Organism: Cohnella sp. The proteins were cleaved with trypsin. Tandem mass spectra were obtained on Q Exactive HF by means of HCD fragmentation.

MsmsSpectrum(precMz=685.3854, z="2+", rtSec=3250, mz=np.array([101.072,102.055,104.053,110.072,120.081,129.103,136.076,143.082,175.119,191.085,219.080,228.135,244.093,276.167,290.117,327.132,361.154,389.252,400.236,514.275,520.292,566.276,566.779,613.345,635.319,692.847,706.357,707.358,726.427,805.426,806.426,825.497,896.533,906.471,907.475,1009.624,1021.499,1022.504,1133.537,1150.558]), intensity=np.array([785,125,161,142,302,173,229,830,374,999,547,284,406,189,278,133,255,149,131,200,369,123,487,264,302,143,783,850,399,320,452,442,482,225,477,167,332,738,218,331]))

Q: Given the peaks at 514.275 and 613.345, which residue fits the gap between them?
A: They sit 99.070 apart, and that matches valine (V) (residue mass 99.068).

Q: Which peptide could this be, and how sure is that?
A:
#1 SMAALAVIVNPQR (very strong)

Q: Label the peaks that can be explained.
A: y1 at 175.12, y3 at 400.24, y4 at 514.28, y5 at 613.35, y6 at 726.43, y7 at 825.50, y8 at 896.53, y9 at 1009.62, b2 at 219.08, b3 at 290.12, b4 at 361.15, a2 at 191.09, immonium Q at 101.07, immonium M at 104.05